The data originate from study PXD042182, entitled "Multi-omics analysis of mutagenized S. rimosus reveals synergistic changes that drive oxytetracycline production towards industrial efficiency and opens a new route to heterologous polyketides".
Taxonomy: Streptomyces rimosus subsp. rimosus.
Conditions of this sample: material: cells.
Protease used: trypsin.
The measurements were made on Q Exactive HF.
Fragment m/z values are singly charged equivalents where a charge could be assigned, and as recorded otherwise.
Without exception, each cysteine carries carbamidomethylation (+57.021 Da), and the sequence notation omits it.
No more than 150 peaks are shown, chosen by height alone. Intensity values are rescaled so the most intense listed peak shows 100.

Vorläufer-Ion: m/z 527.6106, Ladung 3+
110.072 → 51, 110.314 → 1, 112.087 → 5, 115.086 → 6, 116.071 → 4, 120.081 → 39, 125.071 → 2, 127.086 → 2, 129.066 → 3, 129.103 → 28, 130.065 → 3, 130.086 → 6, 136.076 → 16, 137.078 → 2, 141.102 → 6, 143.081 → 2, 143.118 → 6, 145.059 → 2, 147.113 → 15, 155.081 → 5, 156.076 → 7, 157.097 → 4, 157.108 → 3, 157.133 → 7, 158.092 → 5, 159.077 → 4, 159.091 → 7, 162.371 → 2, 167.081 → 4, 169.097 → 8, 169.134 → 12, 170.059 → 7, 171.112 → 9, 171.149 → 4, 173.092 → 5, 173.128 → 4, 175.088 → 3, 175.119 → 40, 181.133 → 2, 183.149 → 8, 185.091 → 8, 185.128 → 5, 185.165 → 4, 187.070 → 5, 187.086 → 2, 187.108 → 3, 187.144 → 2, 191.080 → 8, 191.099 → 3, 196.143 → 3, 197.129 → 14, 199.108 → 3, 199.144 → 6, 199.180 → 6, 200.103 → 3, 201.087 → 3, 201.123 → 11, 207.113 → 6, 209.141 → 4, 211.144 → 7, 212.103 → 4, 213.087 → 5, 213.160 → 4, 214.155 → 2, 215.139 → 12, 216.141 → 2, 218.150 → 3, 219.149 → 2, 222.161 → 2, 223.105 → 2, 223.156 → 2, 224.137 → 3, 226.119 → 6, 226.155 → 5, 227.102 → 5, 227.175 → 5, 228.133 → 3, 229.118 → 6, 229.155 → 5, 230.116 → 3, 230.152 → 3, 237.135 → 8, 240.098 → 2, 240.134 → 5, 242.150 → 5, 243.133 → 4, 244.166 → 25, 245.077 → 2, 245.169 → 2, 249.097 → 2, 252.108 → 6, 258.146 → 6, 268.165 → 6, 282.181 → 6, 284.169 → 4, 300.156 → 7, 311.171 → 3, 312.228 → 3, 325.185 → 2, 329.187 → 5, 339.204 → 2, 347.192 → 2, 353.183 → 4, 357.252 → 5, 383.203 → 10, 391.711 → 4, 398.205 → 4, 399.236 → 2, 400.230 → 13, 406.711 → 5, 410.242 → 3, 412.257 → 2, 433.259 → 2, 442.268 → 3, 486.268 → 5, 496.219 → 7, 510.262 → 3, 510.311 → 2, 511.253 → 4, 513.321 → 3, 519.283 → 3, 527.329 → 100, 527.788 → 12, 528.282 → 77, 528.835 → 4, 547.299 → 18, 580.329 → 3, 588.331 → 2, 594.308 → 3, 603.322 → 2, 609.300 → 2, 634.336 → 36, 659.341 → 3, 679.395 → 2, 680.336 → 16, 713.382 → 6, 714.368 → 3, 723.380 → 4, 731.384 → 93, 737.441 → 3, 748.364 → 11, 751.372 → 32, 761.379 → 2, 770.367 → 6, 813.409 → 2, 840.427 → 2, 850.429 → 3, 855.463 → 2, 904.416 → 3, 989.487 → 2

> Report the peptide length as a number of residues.
14 amino acid residues.

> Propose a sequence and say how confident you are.
* TQHELAAVPSFPQR | firm

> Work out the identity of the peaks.
731.384 y6 | 110.072 Imm-H | 175.119 y1 | 120.081 Imm-F | 634.336 y5 | 751.372 b7 | 547.299 y4 | 680.336 b6 | 197.129 internal-VP | 400.230 y3 | 215.139 internal-EL-CO | 169.134 internal-VP-CO | 383.203 y3-NH3 | 171.112 internal-AV | 185.091 internal-PS | 157.133 internal-LA-CO | 496.219 b4 | 115.086 internal-AA-CO | 268.165 internal-AVP | 713.382 y6-H2O | 226.119 internal-PQ | 143.118 internal-AV-CO | 158.092 y1-NH3 | 185.128 internal-LA | 213.087 b2-NH3 | 112.087 Imm-R-NH3 | 242.150 internal-AAV | 157.097 internal-PS-CO | 167.081 internal-PS-H2O | 723.380 a7 | 212.103 b2-H2O | 243.133 internal-EL | 230.116 b2 | 157.108 y1-H2O | 175.088 b3-H2O++ | 339.204 internal-AAVP | 609.300 b5 | 143.081 internal-AA | 216.141 internal-EL-CO isotope | 240.098 b4-NH3++

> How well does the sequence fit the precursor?
Computed m/z 527.6108, giving -0.5 ppm error.

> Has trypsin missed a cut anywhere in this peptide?
No.

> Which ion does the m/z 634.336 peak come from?
m/z: 634.336 | Ion: y5 | Description: the last 5 residues (SFPQR), charge 1+